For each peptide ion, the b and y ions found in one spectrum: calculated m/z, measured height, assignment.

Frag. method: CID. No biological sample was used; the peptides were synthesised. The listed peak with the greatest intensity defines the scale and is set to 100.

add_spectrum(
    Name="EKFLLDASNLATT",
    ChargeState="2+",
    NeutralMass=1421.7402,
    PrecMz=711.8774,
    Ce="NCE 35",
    masses=[221.11,258.14,292.15,405.21,518.30,519.28,566.31,601.82,606.31,631.38,652.35,677.35,746.41,792.37,817.45,904.48,905.46,1018.52,1131.60,1165.61,1202.64,1303.69],
    heights=[12.0,5.0,4.0,8.0,17.0,11.0,7.0,18.0,19.0,37.0,100.0,16.0,28.0,38.0,35.0,14.0,32.0,15.0,36.0,11.0,79.0,2.0],
    ann=["y2","b2","y3","b3","b4","y5","b10 2+","b11 2+","y6","b5","b12 2+","y7","b6","y8","b7","b8","y9","b9","b10","y11","b11","b12"]
)

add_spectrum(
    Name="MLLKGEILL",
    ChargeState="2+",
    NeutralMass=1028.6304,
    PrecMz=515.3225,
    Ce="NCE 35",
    masses=[245.13,358.27,393.26,449.80,486.31,487.31,544.33,672.43,785.51,898.54],
    heights=[33.0,8.0,6.0,81.0,9.0,30.0,5.0,14.0,100.0,77.0],
    ann=["b2","y3","y7 2+","y8 2+","b4","y4","y5","y6","y7","b8"]
)

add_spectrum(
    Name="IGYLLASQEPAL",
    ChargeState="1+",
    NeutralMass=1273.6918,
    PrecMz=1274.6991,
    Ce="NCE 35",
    masses=[447.26,560.34,631.38,644.33,715.36,718.41,828.45,846.47,941.53,975.51,1072.57,1104.59,1143.60],
    heights=[2.0,3.0,5.0,6.0,6.0,2.0,10.0,14.0,3.0,100.0,3.0,1.0,18.0],
    ann=["b4","b5","b6","y6","y7","b7","y8","b8","y9","b9","b10","y10","b11"]
)

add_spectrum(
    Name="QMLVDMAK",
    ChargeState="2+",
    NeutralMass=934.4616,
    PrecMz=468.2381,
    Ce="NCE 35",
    masses=[218.15,338.69,349.19,464.22,563.29,676.37],
    heights=[33.3,33.3,100.0,33.3,83.3,66.7],
    ann=["y2","y6 2+","y3","y4","y5","y6"]
)

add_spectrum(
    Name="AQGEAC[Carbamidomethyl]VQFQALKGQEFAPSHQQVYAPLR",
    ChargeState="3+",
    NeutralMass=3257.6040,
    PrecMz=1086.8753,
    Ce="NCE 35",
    masses=[385.26,386.17,456.29,457.20,556.30,599.82,617.23,619.36,648.35,683.86,716.30,718.42,757.40,808.90,821.92,844.36,846.48,873.42,885.95,914.46,946.95,974.54,978.51,982.47,991.43,1031.00,1035.05,1070.57,1074.51,1111.60,1119.49,1134.60,1143.04,1190.53,1198.63,1207.07,1208.13,1271.10,1272.16,1295.69,1303.61,1320.63,1321.70,1366.72,1402.17,1431.70,1437.69,1486.21,1488.73,1501.75,1513.79,1530.26,1542.75,1616.78,1642.83,1745.83,1827.91,1892.90,1963.93],
    heights=[9.9,6.6,13.2,5.5,9.9,2.2,2.2,23.1,50.5,24.2,7.7,14.3,13.2,3.3,1.1,11.0,30.8,5.5,3.3,59.3,3.3,39.6,34.1,15.4,9.9,6.6,11.0,15.4,1.1,17.6,6.6,23.1,12.1,11.0,11.0,18.7,67.0,4.4,25.3,87.9,11.0,23.1,60.4,18.7,61.5,7.7,100.0,1.1,3.3,7.7,8.8,50.5,9.9,4.4,2.2,2.2,4.4,4.4,9.9],
    ann=["y3","b4","y4","b5","y9 2+","y10 2+","b6","y5","y11 2+","y12 2+","b7","y6","y13 2+","b15 2+","y14 2+","b8","y7","b16 2+","y15 2+","y16 2+","b17 2+","y8","y17 2+","b18 2+","b9","b19 2+","y18 2+","y19 2+","b20 2+","y9","b10","y20 2+","b21 2+","b11","y10","b22 2+","y21 2+","b23 2+","y22 2+","y11","b12","b24 2+","y23 2+","y12","b25 2+","b13","b26 2+","b27 2+","b14","y26 2+","y13","y27 2+","b28 2+","b15","y14","b16","y16","b17","b18"]
)